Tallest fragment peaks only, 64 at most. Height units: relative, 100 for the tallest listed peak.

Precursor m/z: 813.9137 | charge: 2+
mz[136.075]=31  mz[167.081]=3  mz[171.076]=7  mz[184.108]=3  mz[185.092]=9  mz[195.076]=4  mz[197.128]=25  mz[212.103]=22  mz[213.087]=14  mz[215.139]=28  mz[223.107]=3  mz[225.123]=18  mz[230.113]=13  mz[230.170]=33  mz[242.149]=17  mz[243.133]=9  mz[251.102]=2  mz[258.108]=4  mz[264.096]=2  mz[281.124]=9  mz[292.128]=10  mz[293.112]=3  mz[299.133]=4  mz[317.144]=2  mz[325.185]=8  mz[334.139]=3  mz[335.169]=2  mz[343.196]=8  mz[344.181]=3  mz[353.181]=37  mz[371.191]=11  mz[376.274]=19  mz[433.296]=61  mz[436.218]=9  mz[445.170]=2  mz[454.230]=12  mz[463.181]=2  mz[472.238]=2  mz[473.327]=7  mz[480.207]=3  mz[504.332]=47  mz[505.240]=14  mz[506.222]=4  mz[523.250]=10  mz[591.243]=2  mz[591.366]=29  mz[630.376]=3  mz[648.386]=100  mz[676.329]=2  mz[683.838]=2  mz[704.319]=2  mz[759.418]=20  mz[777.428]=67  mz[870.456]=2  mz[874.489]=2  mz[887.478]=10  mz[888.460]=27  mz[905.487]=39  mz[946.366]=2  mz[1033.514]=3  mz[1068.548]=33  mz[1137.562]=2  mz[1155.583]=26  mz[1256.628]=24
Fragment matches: 376.27 = y1 | 433.30 = y2 | 504.33 = y3 | 591.37 = y4 | 648.39 = y5 | 777.43 = y6 | 905.49 = y7 | 1068.55 = y8 | 1155.58 = y9 | 1256.63 = y10 | 243.13 = b2 | 371.19 = b3 | 472.24 = b4 | 630.38 = y5-H2O | 759.42 = y6-H2O | 887.48 = y7-H2O | 888.46 = y7-NH3 | 1137.56 = y9-H2O | 683.84 = y11-H2O++ | 225.12 = b2-H2O | 353.18 = b3-H2O | 454.23 = b4-H2O | 704.32 = b6-H2O | 215.14 = a2 | 343.20 = a3 | 212.10 = int. QT-H2O | 223.11 = int. SY-CO | 230.11 = int. QT | 242.15 = int. LQ | 251.10 = int. SY | 258.11 = int. QE | 292.13 = int. YQ | 299.13 = int. QTS-H2O | 317.14 = int. QTS | 480.21 = int. QTSY | 136.08 = immonium Y | 230.17 = tag ion
What it could be:
* ELQTSYQEGSAGK[TMT6plex], 99%
Precursor error: +1.8 ppm | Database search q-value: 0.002 | Source protein: Intraflagellar transport protein 81 (IFT81, Q68RJ5) | Position in protein: 247-259 | Precursor neutral mass: 1625.813 Da | Order not fixed by the main ion series: E1-L2

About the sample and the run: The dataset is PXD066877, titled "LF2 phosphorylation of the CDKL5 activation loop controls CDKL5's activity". The sample derives from Chlamydomonas reinhardtii. Conditions of this sample: method: TMT 6-plex, Q Exactive Plus. Digestion protease: trypsin. Dissociation method: HCD.